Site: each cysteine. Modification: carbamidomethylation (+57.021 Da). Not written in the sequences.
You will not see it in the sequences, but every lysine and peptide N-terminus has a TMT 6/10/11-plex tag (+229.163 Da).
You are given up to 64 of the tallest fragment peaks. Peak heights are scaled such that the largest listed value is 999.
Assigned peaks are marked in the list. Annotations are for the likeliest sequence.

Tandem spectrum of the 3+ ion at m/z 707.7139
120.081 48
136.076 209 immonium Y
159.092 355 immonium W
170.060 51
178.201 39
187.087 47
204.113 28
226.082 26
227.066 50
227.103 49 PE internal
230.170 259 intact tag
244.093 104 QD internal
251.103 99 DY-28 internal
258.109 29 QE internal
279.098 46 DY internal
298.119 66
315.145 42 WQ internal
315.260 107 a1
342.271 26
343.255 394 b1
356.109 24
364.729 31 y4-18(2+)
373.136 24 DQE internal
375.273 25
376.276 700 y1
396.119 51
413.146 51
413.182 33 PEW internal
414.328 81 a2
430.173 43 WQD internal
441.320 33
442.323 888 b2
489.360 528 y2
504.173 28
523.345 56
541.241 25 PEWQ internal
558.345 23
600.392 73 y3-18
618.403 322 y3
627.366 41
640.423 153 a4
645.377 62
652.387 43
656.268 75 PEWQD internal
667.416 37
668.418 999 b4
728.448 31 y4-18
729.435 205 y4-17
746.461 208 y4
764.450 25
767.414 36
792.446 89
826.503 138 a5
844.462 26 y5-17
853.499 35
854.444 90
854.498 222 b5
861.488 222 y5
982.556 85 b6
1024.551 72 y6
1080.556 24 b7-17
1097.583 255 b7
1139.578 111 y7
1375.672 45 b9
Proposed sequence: IVPEWQDYDQEIK, confident
Calculated monoisotopic mass: 2120.1196 Da; Protein: UDP-glucose:glycoprotein glucosyltransferase 1 (Uggt1, Q6P5E4); Protein positions: 1509-1521; Taxon: Mus musculus; Neutral mass: 2120.120 Da

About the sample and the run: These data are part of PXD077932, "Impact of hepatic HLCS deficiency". The sample originates from Mus musculus. Sample details: run type: fraction series; material: liver; genotype: Hlcs floxed; time: 24 h fasted; tmt mix: eGFP-injected control and iCre-injected Hlcs liver knockout; fraction: 1. Proteins were cut into peptides with trypsin. Setup: Orbitrap Fusion Lumos, HCD.